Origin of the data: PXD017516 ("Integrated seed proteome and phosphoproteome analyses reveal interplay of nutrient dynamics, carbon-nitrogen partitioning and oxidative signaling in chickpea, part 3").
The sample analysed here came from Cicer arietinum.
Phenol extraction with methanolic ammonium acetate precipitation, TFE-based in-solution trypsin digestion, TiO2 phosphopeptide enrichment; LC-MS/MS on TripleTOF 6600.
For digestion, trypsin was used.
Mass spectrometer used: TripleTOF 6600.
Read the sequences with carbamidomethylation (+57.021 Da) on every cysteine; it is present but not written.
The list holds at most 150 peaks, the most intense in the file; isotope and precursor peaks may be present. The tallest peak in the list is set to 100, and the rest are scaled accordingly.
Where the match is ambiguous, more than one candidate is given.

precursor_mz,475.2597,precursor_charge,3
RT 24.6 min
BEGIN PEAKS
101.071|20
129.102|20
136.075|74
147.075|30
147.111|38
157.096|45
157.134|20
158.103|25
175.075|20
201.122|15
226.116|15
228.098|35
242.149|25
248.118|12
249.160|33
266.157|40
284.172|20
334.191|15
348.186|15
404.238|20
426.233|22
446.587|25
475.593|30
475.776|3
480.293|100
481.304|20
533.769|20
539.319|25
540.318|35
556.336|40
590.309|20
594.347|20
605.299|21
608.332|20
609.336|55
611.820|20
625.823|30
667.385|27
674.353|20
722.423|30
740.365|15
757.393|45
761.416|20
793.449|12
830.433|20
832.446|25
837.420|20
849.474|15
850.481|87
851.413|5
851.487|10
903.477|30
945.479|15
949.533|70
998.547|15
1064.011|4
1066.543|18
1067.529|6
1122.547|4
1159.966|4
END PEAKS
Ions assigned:
  147.111 y1+ +K
  284.172 y2+ +H
  480.293 y4+ +PV
  594.347 y5+ +N
  757.393 y6+ +Y
  998.547 y8+ +LQ
  426.233 b4+
  539.319 b5+ +L
  667.385 b6+ +Q
  830.433 b7+ +Y
  129.102 y1-H2O+
  740.365 y6-NH3+
  157.096 a2+
  101.071 immonium Q
  136.075 immonium Y
Match: SPQLLQYNPVHK, probability 99%
Formula: C65H102N18O18 | Precursor error: -3.3 ppm | Matched intensity: 32% | Backbone bonds with an ion: 7 of 11 | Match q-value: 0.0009 | Precursor neutral mass: 1422.757 Da | Residues whose order the peaks leave open: S1-L4, P9-V10